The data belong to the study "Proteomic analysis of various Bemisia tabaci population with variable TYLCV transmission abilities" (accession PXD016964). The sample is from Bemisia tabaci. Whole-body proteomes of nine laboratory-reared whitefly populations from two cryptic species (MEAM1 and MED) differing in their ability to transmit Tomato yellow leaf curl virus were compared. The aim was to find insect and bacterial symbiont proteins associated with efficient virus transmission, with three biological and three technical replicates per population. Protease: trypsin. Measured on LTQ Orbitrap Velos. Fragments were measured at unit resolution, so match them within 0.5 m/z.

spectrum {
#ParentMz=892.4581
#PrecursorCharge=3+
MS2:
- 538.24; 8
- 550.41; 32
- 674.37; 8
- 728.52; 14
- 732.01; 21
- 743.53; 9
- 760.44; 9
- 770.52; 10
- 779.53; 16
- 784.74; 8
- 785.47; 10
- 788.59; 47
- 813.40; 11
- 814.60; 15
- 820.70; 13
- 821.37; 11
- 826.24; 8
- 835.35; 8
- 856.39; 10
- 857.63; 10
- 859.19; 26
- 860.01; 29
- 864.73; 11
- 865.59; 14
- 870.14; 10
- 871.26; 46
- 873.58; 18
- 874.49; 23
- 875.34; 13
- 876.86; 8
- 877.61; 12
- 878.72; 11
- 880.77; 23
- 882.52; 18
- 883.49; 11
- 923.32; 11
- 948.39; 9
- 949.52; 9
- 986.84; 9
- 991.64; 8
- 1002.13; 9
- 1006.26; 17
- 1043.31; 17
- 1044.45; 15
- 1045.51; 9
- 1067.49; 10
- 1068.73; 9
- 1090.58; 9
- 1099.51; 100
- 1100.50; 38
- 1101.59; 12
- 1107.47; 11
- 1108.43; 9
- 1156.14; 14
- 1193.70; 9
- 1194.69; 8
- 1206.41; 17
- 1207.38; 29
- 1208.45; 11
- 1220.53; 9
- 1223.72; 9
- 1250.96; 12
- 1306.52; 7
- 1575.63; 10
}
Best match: EVTFSETKPESIN(+0.98)IPLESAQWLR
Estimated probability: 40%
Runners-up: EVTFSETKPESINIPLESAQWLR at M+1 20%; EVTFSETKPESINIPLESAQ(+0.98)WLR 10%
Peak assignments, assuming the first: [(550.41, "y9++"), (760.44, "y6+"), (788.59, "b14++"), (877.61, "y15++"), (949.52, "b17-H2O++"), (1002.13, "b18++"), (1099.51, "y9+"), (1100.50, "y9+ 13C")]